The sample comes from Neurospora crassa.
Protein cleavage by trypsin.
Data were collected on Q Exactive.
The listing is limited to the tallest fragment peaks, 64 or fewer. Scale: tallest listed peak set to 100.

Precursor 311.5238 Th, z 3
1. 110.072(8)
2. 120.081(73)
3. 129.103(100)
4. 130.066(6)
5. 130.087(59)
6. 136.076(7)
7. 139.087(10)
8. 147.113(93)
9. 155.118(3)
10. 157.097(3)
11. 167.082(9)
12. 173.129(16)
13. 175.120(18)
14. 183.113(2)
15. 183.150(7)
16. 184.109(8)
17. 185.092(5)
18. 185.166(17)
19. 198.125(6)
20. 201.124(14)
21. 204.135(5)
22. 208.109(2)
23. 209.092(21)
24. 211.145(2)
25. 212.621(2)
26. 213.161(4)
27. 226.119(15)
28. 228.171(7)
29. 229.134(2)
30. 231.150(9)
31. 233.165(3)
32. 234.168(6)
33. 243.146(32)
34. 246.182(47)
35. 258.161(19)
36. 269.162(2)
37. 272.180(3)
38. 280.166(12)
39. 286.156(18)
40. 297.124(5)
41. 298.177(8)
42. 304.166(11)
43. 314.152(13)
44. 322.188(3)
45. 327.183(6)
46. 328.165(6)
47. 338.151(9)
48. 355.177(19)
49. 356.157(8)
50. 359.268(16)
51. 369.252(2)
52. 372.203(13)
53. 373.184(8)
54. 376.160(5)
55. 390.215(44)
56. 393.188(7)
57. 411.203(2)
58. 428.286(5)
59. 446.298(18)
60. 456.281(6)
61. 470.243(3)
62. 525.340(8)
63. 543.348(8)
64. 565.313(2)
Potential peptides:
1. NKFPSLVK [0.99]
Mods: none
Bonds covered: 6 of 7
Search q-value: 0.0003
Protein's organism: Neurospora crassa
Stretches of unproven order: N1-K2
Peak annotations:
120.081 → Imm-F
129.103 → y1-H2O
130.087 → y1-NH3
147.113 → y1
157.097 → internal-PS-CO
167.082 → internal-PS-H2O
173.129 → internal-SL-CO
183.113 → internal-SL-H2O
185.092 → internal-PS
185.166 → internal-LV-CO
201.124 → internal-SL
213.161 → internal-LV
226.119 → b2-NH3
228.171 → y2-H2O
243.146 → b2
246.182 → y2
272.180 → y5^2
280.166 → internal-PSL-H2O
298.177 → internal-PSL
359.268 → y3
372.203 → b3-H2O
373.184 → b3-NH3
390.215 → b3
428.286 → y4-H2O
446.298 → y4
470.243 → b4-NH3
525.340 → y5-H2O
543.348 → y5